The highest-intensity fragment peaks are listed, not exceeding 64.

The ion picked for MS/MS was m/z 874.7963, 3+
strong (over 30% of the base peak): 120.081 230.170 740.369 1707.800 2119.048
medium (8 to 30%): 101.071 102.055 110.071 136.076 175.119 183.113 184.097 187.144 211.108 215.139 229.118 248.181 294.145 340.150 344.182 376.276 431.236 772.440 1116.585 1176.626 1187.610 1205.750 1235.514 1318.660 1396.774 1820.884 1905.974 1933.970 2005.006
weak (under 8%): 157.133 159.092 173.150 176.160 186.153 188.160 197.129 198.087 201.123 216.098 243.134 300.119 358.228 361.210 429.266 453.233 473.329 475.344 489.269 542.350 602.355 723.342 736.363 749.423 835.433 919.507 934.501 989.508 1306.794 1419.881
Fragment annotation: y1 +R = 175.119 | y5 = 736.363 | y6 +V = 835.433 | y7 +V = 934.501 | y9 +EI = 1176.626 | b1 +(tmt)-Q = 358.228 | b2 +A = 429.266 | b3 +L = 542.350 | b5 +TE = 772.440 | b6 +F = 919.507 | b8-H2O = 1116.585 | LTE internal = 344.182 | Q immonium = 101.071 | E immonium = 102.055 | H immonium = 110.071 | F immonium = 120.081 | W immonium = 159.092 | intact tag = 230.170
Proposed peptides:
  (tmt)-QALTEFNTAIQEIVVTHWHR | 0.90
Modifications: a TMT 6/10/11-plex tag on the N-terminus
Chemical formula: C116[13C]4H185N32[15N]O33
Calculated monoisotopic mass: 2621.3917 Da
Error: -9.4 ppm
Matched intensity: 36%
Backbone bonds with an ion: 10 of 19
Protein: Endoribonuclease LACTB2 (LACTB2, Q53H82)
Species: Homo sapiens
Residues the ladder does not order: T4-E5, N7-Q11, E12-I13, T16-H19

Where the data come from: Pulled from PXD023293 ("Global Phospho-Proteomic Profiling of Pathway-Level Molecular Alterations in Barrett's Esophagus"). Origin (species): Homo sapiens. Sample details: material: esophageal biopsy; multiplexed: Barrett's esophagus, paired adjacent normal and non-Barrett's control biopsies. Protease for the digest: trypsin. Run on Q Exactive HF-X. Processing: isotope clusters collapsed and converted to charge 1; other peaks left as measured.